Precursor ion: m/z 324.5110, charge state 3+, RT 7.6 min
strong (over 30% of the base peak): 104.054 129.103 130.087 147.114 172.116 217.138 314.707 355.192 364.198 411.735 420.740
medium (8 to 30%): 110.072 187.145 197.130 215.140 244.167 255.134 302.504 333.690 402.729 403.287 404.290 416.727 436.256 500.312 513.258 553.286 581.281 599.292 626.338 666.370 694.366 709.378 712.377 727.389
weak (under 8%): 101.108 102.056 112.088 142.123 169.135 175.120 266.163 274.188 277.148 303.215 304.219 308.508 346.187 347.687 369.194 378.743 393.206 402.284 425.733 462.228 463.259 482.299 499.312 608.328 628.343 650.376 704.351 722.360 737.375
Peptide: MLTERGHK (0.98)
Modifications: none | Calculated mass: 970.5018 Da | Bonds covered: 4 of 7 | Precursor neutral mass: 970.511 Da | Order not fixed by the main ion series: E4-H7
Fragment matches: 147.114 = y1, 626.338 = y5, 727.389 = y6, 364.198 = y6++, 420.740 = y7++, 129.103 = y1-H2O, 130.087 = y1-NH3, 266.163 = y2-H2O, 608.328 = y5-H2O, 709.378 = y6-H2O, 355.192 = y6-H2O++, 411.735 = y7-H2O++, 217.138 = a2, 187.145 = int(LT-CO), 197.130 = int(LT-H2O), 215.140 = int(LT), 101.108 = imm K, 102.056 = imm E, 104.054 = imm M, 110.072 = imm H, 112.088 = imm R-NH3

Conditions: The sample was sourced from Homo sapiens. Conditions of this sample: method: Q Exactive, LC-MS/MS. The protein sample was treated with trypsin for digestion. Fragmentation: HCD.